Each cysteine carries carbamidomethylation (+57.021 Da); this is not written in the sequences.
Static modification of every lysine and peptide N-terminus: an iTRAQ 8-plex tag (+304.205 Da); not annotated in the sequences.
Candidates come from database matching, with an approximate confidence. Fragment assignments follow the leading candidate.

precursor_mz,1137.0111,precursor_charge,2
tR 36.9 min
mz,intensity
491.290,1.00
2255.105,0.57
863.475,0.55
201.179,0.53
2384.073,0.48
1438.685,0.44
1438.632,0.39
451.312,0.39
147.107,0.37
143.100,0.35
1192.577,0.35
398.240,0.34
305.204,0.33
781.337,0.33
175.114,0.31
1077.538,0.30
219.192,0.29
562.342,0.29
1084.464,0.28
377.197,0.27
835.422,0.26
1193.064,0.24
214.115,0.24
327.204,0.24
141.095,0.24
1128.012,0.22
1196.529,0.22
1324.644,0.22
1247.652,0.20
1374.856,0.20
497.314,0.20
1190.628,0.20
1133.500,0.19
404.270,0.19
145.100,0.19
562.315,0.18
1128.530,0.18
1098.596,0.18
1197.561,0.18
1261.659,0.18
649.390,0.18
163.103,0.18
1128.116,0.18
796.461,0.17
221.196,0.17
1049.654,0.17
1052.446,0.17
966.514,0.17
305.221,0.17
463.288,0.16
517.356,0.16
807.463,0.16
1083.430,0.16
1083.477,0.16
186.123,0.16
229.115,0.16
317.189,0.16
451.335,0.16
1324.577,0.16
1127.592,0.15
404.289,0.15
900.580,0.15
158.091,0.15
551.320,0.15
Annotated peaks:
ion	m/z
y3 +AMR	377.20
y7	781.34
y10 +GNM	1083.48
y11 +L	1196.53
y12 +Q	1324.58
y13 +N	1438.63
b1 +W	491.29
b6	1077.54
b7 +L	1190.63
b8 +G	1247.65
y1-NH3	158.09
a1	463.29
parent-NH3²⁺	1128.53
What it could be:
1. WASWNQLGNMSSTEAMR (prob. 99%)
Molecular formula: C90[13C]7H149N28[15N]O30S2 | Calculated monoisotopic mass: 2272.0672 Da | Error: -26.2 ppm | Bond coverage: 8 of 16 | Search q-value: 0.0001 | Neutral mass: 2272.008 Da | Order not shown by the fragments: A2-W4, N9-M10, S11-E14, A15-R17

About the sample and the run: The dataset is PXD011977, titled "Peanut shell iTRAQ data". The specimen is from Arachis hypogaea. Digestion protease: trypsin. The mass spectrometer used for acquisition was TripleTOF 5600.